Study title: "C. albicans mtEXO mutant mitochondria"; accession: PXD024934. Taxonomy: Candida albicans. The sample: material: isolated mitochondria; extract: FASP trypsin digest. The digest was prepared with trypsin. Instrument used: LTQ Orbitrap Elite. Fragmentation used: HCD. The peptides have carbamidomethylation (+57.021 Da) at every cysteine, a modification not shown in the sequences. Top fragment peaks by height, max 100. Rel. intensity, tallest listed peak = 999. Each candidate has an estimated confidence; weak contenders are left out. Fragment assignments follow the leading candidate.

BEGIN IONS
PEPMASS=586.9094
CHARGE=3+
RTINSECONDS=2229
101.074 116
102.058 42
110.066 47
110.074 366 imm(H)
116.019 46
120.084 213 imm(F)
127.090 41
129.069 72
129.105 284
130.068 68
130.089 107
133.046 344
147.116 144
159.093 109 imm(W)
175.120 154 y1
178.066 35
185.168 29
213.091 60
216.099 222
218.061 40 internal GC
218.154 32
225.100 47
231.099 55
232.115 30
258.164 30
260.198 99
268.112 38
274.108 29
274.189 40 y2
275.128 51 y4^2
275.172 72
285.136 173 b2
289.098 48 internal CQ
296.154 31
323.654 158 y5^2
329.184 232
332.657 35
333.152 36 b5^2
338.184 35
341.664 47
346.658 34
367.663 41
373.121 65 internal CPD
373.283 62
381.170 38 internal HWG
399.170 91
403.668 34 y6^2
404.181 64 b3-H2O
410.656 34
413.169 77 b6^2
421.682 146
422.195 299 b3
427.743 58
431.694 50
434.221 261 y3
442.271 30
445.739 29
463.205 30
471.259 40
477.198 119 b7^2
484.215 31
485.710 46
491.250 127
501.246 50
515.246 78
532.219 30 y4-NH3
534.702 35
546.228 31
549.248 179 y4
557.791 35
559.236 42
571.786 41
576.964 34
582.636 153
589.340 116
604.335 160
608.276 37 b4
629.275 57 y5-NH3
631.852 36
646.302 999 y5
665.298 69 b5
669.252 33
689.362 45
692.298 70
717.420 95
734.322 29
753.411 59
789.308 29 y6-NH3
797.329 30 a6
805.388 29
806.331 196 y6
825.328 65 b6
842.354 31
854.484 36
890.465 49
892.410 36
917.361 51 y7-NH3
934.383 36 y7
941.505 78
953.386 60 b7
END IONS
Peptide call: FHHWGCQCPDCVR 0.99
Formula: C74H103N25O20S3 | Mass error: +5.1 ppm | Intensity explained: 47% | Cleavages seen: 11 of 12 | Precursor neutral mass: 1757.706 Da | Order not shown by the fragments: F1-H2